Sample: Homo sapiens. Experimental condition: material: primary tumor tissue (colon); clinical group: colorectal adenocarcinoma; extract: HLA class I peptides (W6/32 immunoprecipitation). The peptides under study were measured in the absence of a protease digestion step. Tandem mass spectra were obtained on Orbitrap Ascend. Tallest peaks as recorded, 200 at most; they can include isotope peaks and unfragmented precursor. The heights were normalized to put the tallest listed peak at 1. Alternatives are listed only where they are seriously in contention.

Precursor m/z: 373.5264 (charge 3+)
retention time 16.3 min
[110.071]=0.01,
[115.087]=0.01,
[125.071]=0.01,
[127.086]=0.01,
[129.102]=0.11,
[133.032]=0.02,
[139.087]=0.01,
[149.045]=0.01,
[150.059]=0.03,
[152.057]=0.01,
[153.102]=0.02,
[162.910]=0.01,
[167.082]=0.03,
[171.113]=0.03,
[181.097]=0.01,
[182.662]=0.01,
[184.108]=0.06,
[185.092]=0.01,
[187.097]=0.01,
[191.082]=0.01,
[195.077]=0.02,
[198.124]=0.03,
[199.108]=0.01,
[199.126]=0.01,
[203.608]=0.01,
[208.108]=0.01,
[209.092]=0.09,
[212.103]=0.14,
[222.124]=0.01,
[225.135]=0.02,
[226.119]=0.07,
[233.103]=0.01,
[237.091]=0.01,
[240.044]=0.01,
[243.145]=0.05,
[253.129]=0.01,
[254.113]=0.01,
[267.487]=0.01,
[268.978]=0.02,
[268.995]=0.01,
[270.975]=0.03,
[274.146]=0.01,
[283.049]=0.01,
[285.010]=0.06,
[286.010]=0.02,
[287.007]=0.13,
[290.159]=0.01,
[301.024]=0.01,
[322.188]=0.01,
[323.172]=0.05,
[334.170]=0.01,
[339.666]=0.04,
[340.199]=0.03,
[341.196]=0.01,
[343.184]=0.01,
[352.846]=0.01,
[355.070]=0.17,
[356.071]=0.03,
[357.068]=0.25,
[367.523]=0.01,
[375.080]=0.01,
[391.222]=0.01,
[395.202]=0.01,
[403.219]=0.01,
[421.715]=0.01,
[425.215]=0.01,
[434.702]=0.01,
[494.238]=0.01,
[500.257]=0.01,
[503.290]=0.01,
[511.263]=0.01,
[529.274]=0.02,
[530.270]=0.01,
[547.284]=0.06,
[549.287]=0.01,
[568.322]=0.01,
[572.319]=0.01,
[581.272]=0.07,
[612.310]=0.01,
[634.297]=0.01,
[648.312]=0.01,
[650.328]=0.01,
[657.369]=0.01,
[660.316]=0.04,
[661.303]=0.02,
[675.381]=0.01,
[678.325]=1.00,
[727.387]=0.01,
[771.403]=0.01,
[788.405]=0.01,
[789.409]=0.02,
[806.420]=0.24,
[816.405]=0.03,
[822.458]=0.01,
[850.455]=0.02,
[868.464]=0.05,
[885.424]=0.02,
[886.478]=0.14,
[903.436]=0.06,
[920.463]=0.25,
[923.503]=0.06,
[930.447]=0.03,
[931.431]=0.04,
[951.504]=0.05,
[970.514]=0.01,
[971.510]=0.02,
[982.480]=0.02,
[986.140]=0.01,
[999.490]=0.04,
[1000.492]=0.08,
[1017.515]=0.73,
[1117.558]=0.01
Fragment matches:
m/z 150.059: y(1)
m/z 167.082: PS-H2O internal
m/z 171.113: a(2)
m/z 181.097: b(2)-H2O
m/z 184.108: PN-CO internal
m/z 185.092: PS internal
m/z 199.108: b(2)
m/z 212.103: PN internal
m/z 237.091: y(2)
m/z 243.145: NK internal
m/z 339.666: y(6)^2+
m/z 340.199: PNK internal
m/z 341.196: PSR internal
m/z 367.523: precursor-H2O^3+
m/z 391.222: b(7)^2+
m/z 395.202: y(7)-NH3^2+
m/z 494.238: y(4)
m/z 500.257: y(9)-H2O^2+
m/z 529.274: PSRTS internal
m/z 581.272: y(5)
m/z 660.316: y(6)-H2O
m/z 661.303: y(6)-NH3
m/z 678.325: y(6)
m/z 788.405: y(7)-H2O
m/z 806.420: y(7)
m/z 903.436: y(8)-NH3
m/z 920.463: y(8)
m/z 951.504: b(9)-H2O
m/z 1000.492: y(9)-NH3
m/z 1017.515: y(9)
Rank 1: TPNKPSRTSM (near certain)
Chemical formula: C45H79N15O16S | Monoisotopic mass: 1117.5550 Da | Intensity explained: 61% | From protein: Sarcoplasmic/endoplasmic reticulum calcium ATPase 2 (ATP2A2, P16615) | Measured neutral mass: 1117.557 Da